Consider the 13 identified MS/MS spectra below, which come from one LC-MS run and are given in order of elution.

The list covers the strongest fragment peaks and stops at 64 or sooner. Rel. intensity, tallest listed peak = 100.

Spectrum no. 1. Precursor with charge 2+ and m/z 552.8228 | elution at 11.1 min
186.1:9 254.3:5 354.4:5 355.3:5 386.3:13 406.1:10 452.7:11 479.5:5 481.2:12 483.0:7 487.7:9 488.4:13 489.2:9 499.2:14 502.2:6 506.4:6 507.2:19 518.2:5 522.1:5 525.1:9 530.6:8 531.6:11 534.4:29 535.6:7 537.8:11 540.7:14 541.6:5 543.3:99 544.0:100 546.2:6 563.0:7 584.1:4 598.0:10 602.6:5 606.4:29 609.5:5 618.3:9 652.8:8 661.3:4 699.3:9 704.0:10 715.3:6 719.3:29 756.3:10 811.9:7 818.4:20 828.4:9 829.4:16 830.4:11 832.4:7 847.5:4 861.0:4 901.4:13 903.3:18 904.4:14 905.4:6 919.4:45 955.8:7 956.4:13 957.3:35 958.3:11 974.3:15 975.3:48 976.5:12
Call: GKTVIVTGSSR
Confidence: 0.99
Fragment matches:
186.1	b2
386.3	b4
406.1	y4
481.2	b5-18
499.2	b5
507.2	y5
544.0	precursor-18^2
606.4	y6
699.3	b7
719.3	y7
756.3	b8
818.4	y8
919.4	y9

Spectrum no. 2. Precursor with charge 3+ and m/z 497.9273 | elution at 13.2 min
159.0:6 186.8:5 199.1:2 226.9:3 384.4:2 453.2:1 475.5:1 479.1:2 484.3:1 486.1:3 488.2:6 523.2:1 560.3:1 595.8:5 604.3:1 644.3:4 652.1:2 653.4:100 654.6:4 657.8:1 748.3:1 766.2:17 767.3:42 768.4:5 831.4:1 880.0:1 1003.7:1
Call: SVDAERETESLKK
Confidence: 0.90
Fragment matches:
159.0	a2
595.8	y10^2
644.3	y11-18^2
653.4	y11^2

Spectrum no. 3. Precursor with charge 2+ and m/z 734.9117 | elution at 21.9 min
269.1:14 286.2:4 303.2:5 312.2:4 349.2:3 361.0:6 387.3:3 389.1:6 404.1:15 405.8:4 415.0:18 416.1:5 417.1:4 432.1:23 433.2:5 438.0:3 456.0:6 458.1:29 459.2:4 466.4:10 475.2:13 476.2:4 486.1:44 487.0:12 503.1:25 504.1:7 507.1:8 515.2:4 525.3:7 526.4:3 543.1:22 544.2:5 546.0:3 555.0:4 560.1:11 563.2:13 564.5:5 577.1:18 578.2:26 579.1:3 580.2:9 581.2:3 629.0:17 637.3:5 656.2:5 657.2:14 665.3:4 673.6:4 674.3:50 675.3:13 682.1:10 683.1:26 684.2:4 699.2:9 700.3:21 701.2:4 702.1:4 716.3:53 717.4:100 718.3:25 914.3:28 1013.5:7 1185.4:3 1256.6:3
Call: IVAGDVPDTLANKR
Confidence: 0.90
Fragment matches:
286.2	y2-17
303.2	y2
458.1	y8^2
629.0	y12^2
914.3	y8
1013.5	y9
1256.6	y12

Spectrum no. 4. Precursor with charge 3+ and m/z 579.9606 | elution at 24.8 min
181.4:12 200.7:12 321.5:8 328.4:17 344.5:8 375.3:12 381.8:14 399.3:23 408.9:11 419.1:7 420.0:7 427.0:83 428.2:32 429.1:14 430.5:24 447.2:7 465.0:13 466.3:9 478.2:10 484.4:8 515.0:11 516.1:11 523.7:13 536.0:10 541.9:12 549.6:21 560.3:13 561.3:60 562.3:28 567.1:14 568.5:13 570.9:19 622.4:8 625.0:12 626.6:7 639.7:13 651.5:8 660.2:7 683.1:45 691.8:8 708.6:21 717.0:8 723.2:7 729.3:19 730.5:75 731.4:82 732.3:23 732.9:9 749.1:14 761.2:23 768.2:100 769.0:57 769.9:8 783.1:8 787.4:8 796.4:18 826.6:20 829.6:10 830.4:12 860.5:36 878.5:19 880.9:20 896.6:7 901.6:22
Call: KNELYLVEGDSAGGSAK
Confidence: 0.98
Fragment matches:
375.3	y9^2
419.1	y5
515.0	b9-18^2
523.7	b9^2
560.3	y7-17
625.0	b11^2
651.5	b12-18^2
660.2	b12^2
761.2	b15^2 or b6
796.4	b16^2 or y16-18^2
860.5	b7
878.5	y10

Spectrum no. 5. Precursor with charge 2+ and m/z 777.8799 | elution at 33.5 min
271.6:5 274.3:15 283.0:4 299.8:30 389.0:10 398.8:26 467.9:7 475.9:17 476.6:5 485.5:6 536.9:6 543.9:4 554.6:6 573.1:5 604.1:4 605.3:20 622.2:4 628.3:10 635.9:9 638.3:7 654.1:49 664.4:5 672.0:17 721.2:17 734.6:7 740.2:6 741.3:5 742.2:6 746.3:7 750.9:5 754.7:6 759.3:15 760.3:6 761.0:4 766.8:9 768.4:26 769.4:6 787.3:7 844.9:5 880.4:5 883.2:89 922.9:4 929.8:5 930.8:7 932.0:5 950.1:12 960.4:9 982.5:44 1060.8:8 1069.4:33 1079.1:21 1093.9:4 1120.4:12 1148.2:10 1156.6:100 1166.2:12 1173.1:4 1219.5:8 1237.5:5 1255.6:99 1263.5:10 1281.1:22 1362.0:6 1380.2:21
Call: LWVSSVDYESDVR
Confidence: 0.99
Fragment matches:
299.8	b2
389.0	y3
398.8	b3
467.9	b4-18
475.9	y4
573.1	b5
605.3	y5
628.3	y11^2
654.1	b6-18
672.0	b6
721.2	y12^2
787.3	b7
883.2	y7
950.1	b8
982.5	y8
1069.4	y9
1079.1	b9
1148.2	b10-18
1156.6	y10
1166.2	b10
1255.6	y11
1263.5	b11-18
1281.1	b11
1380.2	b12

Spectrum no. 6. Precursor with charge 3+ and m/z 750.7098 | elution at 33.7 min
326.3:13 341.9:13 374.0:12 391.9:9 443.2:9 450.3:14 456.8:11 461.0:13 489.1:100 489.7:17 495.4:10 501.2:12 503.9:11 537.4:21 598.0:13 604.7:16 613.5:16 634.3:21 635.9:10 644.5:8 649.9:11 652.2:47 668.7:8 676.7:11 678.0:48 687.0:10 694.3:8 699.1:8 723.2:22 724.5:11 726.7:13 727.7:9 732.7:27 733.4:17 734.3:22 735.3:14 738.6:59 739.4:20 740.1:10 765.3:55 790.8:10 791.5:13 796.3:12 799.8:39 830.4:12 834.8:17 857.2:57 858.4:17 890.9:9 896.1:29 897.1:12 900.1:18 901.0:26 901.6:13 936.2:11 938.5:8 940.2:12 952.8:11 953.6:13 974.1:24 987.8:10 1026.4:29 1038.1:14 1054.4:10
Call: C[Carbamidomethyl]NALGKPVITATQMLDSM[Oxidation]QR
Confidence: 0.99
Fragment matches:
450.3	y3
537.4	y4
652.2	y5
678.0	b13^2
765.3	y6
799.8	b15^2
857.2	b16^2
901.0	b17^2

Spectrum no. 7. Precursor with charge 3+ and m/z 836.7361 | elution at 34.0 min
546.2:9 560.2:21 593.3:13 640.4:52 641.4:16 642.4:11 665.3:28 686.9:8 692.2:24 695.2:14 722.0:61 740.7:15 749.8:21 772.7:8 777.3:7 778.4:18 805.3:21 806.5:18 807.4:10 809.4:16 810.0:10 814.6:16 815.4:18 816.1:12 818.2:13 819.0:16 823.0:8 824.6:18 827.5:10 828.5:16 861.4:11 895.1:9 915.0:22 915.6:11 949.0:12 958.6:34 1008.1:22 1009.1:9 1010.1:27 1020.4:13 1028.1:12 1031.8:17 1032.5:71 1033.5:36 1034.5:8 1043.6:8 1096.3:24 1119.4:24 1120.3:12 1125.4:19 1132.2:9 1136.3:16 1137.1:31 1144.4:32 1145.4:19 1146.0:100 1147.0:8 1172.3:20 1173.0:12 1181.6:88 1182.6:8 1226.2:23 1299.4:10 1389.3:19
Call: FRELPETFVYTDGM[Oxidation]NVM[Oxidation]EVAK
Confidence: 0.99
Fragment matches:
546.2	b4
560.2	b9^2
692.2	y6
695.2	y12^2
749.8	b12^2
778.4	b13^2
818.2	y14^2
958.6	b16^2
1010.1	y9
1020.4	b8
1031.8	b17^2
1096.3	b18^2
1119.4	b9
1120.3	b9 13C
1125.4	y10
1137.1	b19-18^2
1146.0	b19^2
1181.6	b20^2
1226.2	y11
1389.3	y12

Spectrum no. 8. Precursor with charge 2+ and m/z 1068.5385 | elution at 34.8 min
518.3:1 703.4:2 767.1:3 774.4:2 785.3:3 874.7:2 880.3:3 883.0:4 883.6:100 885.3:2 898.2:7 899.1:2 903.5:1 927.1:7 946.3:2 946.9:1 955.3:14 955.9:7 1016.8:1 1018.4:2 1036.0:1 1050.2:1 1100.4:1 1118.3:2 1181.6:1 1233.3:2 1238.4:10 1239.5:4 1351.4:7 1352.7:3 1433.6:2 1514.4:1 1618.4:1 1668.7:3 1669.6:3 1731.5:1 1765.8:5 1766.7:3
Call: LIGSPPGYIGYDEAGQLTER
Confidence: 0.99
Fragment matches:
703.4	y6
767.1	b8-18
785.3	b8
880.3	b9-18
883.6	y16^2
898.2	b9
899.1	b9 13C
927.1	y17^2
955.3	b10 or y18^2
1018.4	y9
1100.4	b11-18
1238.4	y11
1239.5	y11 13C
1351.4	y12
1433.6	b14
1668.7	y15
1669.6	y15 13C
1765.8	y16
1766.7	y16 13C

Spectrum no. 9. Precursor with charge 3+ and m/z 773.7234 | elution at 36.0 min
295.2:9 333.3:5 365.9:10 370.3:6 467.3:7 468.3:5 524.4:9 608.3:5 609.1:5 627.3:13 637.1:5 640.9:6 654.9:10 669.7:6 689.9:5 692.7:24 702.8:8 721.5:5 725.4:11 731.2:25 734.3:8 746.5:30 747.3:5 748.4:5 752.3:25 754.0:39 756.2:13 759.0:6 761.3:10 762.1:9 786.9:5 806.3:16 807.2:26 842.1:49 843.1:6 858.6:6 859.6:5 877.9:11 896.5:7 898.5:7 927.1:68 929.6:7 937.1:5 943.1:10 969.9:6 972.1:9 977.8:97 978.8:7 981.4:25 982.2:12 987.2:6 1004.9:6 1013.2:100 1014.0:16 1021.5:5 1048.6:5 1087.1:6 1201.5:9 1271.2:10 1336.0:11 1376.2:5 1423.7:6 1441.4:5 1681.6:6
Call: M[Oxidation]M[Oxidation]ATGIAGIGLATDSMSAVKYAK
Confidence: 0.99
Fragment matches:
365.9	b3
524.4	b11^2
608.3	y5
627.3	y12-18^2
637.1	b6
692.7	y13^2
702.8	b15-18^2
721.5	y14^2
806.3	y16^2
842.1	y17^2
898.5	y18^2
927.1	y19^2
969.9	b20^2
977.8	y20^2
1013.2	y21^2
1271.2	y12
1441.4	y14

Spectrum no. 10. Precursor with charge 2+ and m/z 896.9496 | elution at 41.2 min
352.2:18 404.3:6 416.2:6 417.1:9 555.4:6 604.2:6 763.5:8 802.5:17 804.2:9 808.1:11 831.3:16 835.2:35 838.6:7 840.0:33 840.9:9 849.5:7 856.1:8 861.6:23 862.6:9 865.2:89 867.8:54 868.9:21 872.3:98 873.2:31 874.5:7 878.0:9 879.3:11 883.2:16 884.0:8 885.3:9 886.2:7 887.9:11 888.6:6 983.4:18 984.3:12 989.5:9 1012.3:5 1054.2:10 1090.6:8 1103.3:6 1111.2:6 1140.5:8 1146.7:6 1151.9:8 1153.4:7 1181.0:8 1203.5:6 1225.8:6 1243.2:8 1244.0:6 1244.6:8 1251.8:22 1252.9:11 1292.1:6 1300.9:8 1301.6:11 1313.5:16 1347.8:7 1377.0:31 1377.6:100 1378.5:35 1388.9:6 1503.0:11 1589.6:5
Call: GGPGM[Oxidation]PEM[Oxidation]LSLSSIISGK
Confidence: 0.99
Fragment matches:
404.3	y4
416.2	b5
604.2	y6
804.2	y8
840.0	y16^2
887.9	precursor-18^2
989.5	b10
1151.9	y11
1377.6	y13
1378.5	y13 13C
1589.6	b16

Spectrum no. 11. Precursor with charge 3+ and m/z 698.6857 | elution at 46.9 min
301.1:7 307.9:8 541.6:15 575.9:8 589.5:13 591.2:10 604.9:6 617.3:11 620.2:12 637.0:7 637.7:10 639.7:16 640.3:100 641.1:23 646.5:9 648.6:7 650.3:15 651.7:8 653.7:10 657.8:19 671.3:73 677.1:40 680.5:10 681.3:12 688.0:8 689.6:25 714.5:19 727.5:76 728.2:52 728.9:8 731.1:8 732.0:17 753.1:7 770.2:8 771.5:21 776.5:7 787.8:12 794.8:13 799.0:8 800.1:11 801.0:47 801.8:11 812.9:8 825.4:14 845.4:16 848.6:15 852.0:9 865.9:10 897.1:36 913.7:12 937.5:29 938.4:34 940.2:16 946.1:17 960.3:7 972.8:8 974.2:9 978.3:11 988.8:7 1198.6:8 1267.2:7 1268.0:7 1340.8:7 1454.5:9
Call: GYGIMAHTFEAYLPELPGK
Confidence: 0.99
Fragment matches:
301.1	y3
640.3	y6
671.3	b12^2
727.5	b13^2
776.5	b14^2
897.1	b16^2
946.1	b17^2
960.3	b9-18
978.3	b9
1454.5	b13

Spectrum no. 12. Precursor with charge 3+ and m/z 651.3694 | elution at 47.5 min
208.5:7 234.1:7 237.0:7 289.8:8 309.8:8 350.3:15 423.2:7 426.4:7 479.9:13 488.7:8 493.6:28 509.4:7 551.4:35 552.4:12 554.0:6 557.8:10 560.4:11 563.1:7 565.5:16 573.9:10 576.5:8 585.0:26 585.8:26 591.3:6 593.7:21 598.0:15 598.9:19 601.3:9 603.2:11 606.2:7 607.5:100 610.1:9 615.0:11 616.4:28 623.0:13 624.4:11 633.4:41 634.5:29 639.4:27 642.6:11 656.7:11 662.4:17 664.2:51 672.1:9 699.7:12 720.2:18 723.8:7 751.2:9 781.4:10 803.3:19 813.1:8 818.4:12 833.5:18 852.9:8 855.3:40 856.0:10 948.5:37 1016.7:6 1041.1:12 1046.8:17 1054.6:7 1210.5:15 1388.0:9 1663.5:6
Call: EIGHKDAPGVDILAILYK
Confidence: 0.99
Fragment matches:
423.2	y3
493.6	b10-18^2
551.4	b11-18^2 or y15^3
560.4	b11^2
601.3	y11^2
607.5	y5
662.4	b6-18
664.2	b13-18^2
699.7	b14-18^2
720.2	y6
751.2	b7
813.1	b16-18^2
833.5	y7
855.3	y16^2
948.5	y8

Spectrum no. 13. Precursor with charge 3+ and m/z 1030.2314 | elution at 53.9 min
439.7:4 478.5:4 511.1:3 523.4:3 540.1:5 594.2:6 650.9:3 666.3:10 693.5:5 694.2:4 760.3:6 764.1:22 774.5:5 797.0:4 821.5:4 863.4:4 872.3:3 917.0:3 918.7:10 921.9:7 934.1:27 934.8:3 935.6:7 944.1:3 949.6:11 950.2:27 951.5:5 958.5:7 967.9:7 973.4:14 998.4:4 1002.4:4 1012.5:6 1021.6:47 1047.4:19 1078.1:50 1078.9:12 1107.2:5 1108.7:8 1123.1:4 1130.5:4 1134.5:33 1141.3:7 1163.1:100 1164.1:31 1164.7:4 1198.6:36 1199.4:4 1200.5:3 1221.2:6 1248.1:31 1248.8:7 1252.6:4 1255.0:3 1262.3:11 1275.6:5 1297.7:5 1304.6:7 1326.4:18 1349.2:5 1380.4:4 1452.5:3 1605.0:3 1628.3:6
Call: VAAPVGVVAGIIPTTNPTSTTIFKAMIC[Carbamidomethyl]MK
Confidence: 0.90
Fragment matches:
594.2	b7
764.1	b9
949.6	y27^3
973.4	y28^3 or y17^2
1021.6	y18^2
1047.4	b12
1078.1	y19^2
1134.5	y20^2
1141.3	y9
1163.1	y21^2
1198.6	y22^2
1248.1	y23^2
1297.7	y24^2

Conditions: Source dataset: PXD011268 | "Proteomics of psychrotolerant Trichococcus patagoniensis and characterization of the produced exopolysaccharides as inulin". The sample was prepared from Trichococcus patagoniensis. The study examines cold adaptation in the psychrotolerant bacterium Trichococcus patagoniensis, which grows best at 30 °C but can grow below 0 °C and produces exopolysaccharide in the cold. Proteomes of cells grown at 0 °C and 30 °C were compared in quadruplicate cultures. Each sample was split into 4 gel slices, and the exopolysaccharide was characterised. Sample details: strain: DSM 18806T; material: cells; treatment: growth at 30 °C; extract: French press lysate, in-gel tryptic digest; fraction: gel slice a. The digestion used trypsin. Instrument used: LTQ Orbitrap. Fragmentation used: CID. Expect fragment mass errors of up to 0.5 m/z.